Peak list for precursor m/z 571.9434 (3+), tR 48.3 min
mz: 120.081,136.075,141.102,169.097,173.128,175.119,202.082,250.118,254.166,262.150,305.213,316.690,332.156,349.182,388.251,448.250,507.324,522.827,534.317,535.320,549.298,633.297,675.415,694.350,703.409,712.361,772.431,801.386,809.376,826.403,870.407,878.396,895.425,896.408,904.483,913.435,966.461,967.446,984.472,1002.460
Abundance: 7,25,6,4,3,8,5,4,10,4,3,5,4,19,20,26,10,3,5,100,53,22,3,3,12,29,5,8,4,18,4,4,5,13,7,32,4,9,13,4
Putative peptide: [TMTpro]-T[Phospho]FPASNYTVSSR
Est. probability: 99%
Runners-up: n/a
Modifications: a TMTpro tag on the N-terminus and phosphorylation on T1
Formula: C66[13C]7H114N17[15N]2O26P
Theoretical neutral mass: 1712.8096 Da
Error: -0.7 ppm
Backbone bonds with an ion: 10 of 11
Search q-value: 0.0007
Organism: Homo sapiens
Neutral mass: 1712.808 Da
Order not shown by the fragments: T1-F2
Ion assignments:
175.119 y1
262.150 y2
349.182 y3
448.250 y4
549.298 y5
712.361 y6
826.403 y7
913.435 y8
984.472 y9
633.297 b2
801.386 b4
1002.460 b6
332.156 y3-NH3
694.350 y6-H2O
809.376 y7-NH3
895.425 y8-H2O
896.408 y8-NH3
966.461 y9-H2O
967.446 y9-NH3
535.320 b2-H3PO4
703.409 b4-H3PO4
870.407 b5-H2O
904.483 b6-H3PO4
141.102 internal PA-CO
169.097 internal PA
202.082 internal SN
120.081 immonium F
136.075 immonium Y
305.213 tag ion

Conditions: Organism(s): Homo sapiens. The study builds a human iPSC-derived sensory neuron model of paclitaxel-induced axon degeneration and screens kinase inhibitors for neuroprotection, identifying STE20 kinases (MAP4K4, MINK1, TNIK) as targets. This dataset holds the 24 high-pH reversed-phase fractions of one TMTpro 18plex phosphoproteome multiplex, in which the compared conditions are mixed within each run. Experimental condition: run type: fraction series; extract: Fe-NTA phosphopeptide enrichment; fraction: 6. Proteolysis was carried out with trypsin. Instrument = Orbitrap Ascend; fragmentation = HCD.